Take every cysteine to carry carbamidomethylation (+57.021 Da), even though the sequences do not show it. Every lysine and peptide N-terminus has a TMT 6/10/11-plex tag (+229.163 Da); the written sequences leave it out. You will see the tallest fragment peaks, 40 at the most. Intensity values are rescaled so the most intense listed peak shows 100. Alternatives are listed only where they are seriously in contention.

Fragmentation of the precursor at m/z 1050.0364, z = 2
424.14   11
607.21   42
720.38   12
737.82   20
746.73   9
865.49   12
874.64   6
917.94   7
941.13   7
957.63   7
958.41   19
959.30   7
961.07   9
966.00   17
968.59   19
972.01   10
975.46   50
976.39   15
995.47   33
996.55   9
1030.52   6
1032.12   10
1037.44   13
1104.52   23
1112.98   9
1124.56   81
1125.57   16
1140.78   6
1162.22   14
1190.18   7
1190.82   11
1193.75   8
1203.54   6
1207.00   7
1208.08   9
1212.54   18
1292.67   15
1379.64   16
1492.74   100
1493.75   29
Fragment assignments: y6 at 607.21, y7 at 720.38, y10 at 975.46, y11 at 1104.52, b8 at 995.47, b9 at 1124.56, b11 at 1292.67, b12 at 1379.64, b13 at 1492.74, y10-H2O at 957.63, y10 M+1 at 976.39, b8 M+1 at 996.55, b9 M+1 at 1125.57, b13 M+1 at 1493.75
Rank 1: GGFSFGNVEPASLPSASVF
Confidence: 90%
Other candidates: -
Mods: only the fixed ones
Calculated mass: 2098.0574 Da
Error: +0.4 ppm
Share of listed intensity explained: 62%
Bond coverage: 5 of 18
Order not fixed by the main ion series: G1-V8, P10-A11, P14-F19

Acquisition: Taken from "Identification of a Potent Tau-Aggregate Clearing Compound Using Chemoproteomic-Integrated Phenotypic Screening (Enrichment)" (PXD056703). The sample was sourced from Homo sapiens. Conditions of this sample: strain: SH-SY5Y; material: cell lysate; extract: streptavidin enrichment of probe-labelled proteins. Enzyme: trypsin. Instrument = Orbitrap Fusion Lumos; fragmentation = CID. Low-resolution MS/MS; allow 0.5 m/z on fragment masses.